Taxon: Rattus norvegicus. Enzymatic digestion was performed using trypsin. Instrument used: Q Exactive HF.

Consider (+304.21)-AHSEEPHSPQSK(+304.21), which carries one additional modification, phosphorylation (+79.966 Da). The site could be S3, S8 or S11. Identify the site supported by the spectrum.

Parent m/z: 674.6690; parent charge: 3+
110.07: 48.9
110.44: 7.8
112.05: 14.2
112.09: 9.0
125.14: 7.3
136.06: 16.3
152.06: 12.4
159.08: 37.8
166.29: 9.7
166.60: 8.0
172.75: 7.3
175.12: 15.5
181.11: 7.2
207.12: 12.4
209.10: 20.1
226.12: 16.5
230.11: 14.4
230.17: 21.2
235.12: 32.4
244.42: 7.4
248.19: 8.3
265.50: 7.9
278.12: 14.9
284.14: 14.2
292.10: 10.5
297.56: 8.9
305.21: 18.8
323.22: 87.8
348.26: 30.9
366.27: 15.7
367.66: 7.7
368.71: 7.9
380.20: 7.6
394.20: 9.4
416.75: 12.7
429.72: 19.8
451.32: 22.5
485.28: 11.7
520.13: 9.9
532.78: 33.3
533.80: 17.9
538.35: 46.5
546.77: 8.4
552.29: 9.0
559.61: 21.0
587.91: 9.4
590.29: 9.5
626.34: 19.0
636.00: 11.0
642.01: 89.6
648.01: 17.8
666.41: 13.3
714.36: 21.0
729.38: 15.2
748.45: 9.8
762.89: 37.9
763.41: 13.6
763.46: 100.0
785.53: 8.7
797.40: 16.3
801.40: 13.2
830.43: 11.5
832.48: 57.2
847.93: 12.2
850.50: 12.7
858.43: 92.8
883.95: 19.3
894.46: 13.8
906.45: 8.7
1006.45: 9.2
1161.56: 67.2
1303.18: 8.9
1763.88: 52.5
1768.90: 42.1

The ion evidence from y2 at 538.35, y3 at 666.41 and y4 at 763.46 matches a modified S8 and not a modification on S11. For b5++ at 429.72, b4 at 729.38 and b5 at 858.43, S8 gives a match and placement on S3 gives none. The position is S8, as in (+304.21)-AHSEEPHS(+79.97)PQSK(+304.21).

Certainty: very high
Peaks accounted for: [(110.07, "immonium H"), (207.12, "internal PH-CO"), (226.12, "internal PQ"), (235.12, "internal PH"), (305.21, "cleaved tag"), (348.26, "a1"), (416.75, "y5-H3PO4++"), (429.72, "b5++"), (451.32, "y1"), (485.28, "y6-H3PO4++"), (533.80, "y7-H3PO4++"), (538.35, "y2"), (546.77, "b7++"), (642.01, "prec-H3PO4+++"), (666.41, "y3"), (729.38, "b4"), (763.46, "y4"), (830.43, "a5"), (832.48, "y5-H3PO4"), (858.43, "b5"), (1161.56, "b8-H3PO4")]